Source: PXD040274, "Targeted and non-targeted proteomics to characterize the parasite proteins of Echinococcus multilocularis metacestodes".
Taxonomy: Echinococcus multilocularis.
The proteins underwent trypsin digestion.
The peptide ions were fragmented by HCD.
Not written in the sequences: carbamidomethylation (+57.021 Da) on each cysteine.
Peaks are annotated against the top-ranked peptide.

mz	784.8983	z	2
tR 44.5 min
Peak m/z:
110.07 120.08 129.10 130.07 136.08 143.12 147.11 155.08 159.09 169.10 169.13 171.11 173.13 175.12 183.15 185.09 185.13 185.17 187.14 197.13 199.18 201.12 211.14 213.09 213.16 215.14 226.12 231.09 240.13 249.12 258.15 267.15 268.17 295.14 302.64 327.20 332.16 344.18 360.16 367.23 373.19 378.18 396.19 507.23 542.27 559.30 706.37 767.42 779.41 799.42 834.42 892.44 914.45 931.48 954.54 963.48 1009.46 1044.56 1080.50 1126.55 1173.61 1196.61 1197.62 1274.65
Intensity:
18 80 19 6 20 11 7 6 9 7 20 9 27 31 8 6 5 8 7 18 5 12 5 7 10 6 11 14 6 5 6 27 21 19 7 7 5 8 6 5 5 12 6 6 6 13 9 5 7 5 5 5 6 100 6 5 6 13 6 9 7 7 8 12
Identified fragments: 120.08 (imm F); 159.09 (imm W); 175.12 (y1); 183.15 (LP-CO internal); 211.14 (LP internal); 226.12 (PQ internal); 249.12 (FT internal); 267.15 (a2); 295.14 (b2); 344.18 (TEL internal); 373.19 (PQF internal); 378.18 (b3-H2O); 396.19 (b3); 507.23 (b4-H2O); 542.27 (y4-NH3); 559.30 (y4); 706.37 (y5); 834.42 (y6); 914.45 (y7-NH3); 931.48 (y7); 1044.56 (y8); 1173.61 (y9); 1274.65 (y10)
Proposed sequence: FFTELPQFPTWR (0.99)
Share of listed intensity explained: 51%; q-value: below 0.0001; Source protein: Protein ABHD13 (EmuJ_001178900, A0A068XYB8); Observed mass: 1567.782 Da; Order not fixed by the main ion series: P9-W11